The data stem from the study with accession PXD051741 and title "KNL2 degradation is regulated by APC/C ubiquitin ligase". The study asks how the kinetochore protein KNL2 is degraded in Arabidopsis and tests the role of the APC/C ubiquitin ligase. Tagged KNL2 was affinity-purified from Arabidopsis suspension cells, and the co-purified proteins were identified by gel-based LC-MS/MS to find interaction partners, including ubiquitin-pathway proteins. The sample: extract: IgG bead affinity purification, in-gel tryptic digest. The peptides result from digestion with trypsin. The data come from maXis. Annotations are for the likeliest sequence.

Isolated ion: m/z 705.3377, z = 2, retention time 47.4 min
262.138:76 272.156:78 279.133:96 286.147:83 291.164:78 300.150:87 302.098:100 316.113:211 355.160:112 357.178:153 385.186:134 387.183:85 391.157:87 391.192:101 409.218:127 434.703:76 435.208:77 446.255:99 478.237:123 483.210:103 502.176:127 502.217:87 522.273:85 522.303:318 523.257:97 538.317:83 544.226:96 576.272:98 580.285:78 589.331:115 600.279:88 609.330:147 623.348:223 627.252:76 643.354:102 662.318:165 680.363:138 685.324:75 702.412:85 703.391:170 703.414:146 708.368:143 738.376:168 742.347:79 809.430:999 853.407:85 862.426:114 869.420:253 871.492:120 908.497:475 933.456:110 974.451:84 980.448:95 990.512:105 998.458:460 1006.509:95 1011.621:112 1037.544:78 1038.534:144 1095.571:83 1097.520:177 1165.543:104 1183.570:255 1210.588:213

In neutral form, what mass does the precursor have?
1408.661 Da; that is (m/z − 1.00728) times 2.

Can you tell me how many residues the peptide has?
12 residues long.

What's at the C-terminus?
Arginine, R.

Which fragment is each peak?
302.098 is internal EDG; 316.113 is b3; 502.176 is b5; 522.303 is y4; 623.348 is y5; 809.430 is y6; 908.497 is y7; 1037.544 is y8

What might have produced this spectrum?
AEDGEVWTFTVR 99%

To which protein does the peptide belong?
Plastidial pyruvate kinase 1, chloroplastic (PKP1, Q9LIK0), residues 200 to 211; the same sequence is also encoded elsewhere (other genes: 3).

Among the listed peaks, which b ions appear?
b3 and b5.